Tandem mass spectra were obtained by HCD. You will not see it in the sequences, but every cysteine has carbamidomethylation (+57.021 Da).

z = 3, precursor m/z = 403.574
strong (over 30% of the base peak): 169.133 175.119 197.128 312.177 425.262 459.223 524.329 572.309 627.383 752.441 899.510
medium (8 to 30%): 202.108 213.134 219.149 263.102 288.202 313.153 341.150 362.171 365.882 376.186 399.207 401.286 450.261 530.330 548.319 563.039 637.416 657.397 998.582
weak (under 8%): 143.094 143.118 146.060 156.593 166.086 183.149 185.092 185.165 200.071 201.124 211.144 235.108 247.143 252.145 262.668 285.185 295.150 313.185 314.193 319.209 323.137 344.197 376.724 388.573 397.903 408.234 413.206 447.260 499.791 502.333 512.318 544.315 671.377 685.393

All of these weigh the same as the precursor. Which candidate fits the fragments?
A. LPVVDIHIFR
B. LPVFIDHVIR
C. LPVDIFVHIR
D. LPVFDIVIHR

D, which is LPVFDIVIHR.

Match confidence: 0.90
Peak assignments: 175.119 y(1), 312.177 y(2), 156.593 y(2)^2, 425.262 y(3), 213.134 y(3)^2, 524.329 y(4), 262.668 y(4)^2, 637.416 y(5), 319.209 y(5)^2, 752.441 y(6), 376.724 y(6)^2, 899.510 y(7), 450.261 y(7)^2, 998.582 y(8), 499.791 y(8)^2, 548.319 y(9)^2, 365.882 y(9)^3, 211.144 b(2), 572.309 b(5), 685.393 b(6), 295.150 y(2)-NH3, 408.234 y(3)-NH3, 183.149 a(2), 544.315 a(5), 657.397 a(6), 397.903 precursor-NH3^3, 169.133 int PV-CO, 197.128 int PV, 219.149 int VF-CO, 235.108 int FD-CO, 247.143 int VF, 263.102 int FD, 344.197 int PVF, 362.171 int VFD, 376.186 int FDI, 459.223 int PVFD, 671.377 int PVFDIV